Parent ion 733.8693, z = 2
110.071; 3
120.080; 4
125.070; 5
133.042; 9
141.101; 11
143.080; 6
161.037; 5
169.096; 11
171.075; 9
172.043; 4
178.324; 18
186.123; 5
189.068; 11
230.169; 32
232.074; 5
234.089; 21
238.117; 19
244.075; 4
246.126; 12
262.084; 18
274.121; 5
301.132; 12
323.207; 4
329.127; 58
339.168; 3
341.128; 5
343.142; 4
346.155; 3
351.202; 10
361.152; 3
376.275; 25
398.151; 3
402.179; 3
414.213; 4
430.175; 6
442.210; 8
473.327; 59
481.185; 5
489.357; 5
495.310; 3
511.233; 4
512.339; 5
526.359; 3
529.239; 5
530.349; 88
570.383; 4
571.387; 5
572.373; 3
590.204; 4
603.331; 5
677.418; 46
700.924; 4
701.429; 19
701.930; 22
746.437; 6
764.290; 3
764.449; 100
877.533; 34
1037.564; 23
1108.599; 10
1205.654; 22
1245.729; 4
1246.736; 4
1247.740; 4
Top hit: C(cam)TPAC(cam)ISFGPK(tmt)
Est. probability: 0.99
Theoretical neutral mass: 1465.7260 Da; Mass error: -1.4 ppm; Bonds covered: 9 of 10; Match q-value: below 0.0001; Protein match: Heat shock 70 kDa protein 4 (HSPA4, P34932); Position in protein: 34-44; Neutral mass: 1465.724 Da; Order not shown by the fragments: C1-T2
Annotated peaks: {"imm(F)": 120.080, "a1": 133.042, "internal PA-CO": 141.101, "internal PA": 169.096, "intact tag": 230.169, "internal AC(cam)": 232.074, "a2": 234.089, "b2-H2O": 244.075, "internal C(cam)I-CO": 246.126, "b2": 262.084, "internal C(cam)I": 274.121, "internal PAC(cam)": 329.127, "b3-H2O": 341.128, "internal C(cam)IS-H2O": 343.142, "internal C(cam)IS": 361.152, "y1": 376.275, "a4": 402.179, "b4": 430.175, "internal PAC(cam)I": 442.210, "y2": 473.327, "y3-H2O": 512.339, "internal PAC(cam)IS": 529.239, "y3": 530.349, "b5": 590.204, "y9++": 603.331, "y4": 677.418, "y5-H2O": 746.437, "y5": 764.449, "y6": 877.533, "y7": 1037.564, "y8": 1108.599, "y9": 1205.654}

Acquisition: Material from Homo sapiens was analysed. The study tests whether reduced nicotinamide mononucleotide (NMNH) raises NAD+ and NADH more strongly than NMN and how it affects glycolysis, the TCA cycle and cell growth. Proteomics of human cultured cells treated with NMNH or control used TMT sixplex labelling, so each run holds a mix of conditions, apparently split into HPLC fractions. Conditions of this sample: material: cultured cells. The digestion used trypsin. MS instrument: Orbitrap Fusion Lumos | fragmentation: HCD.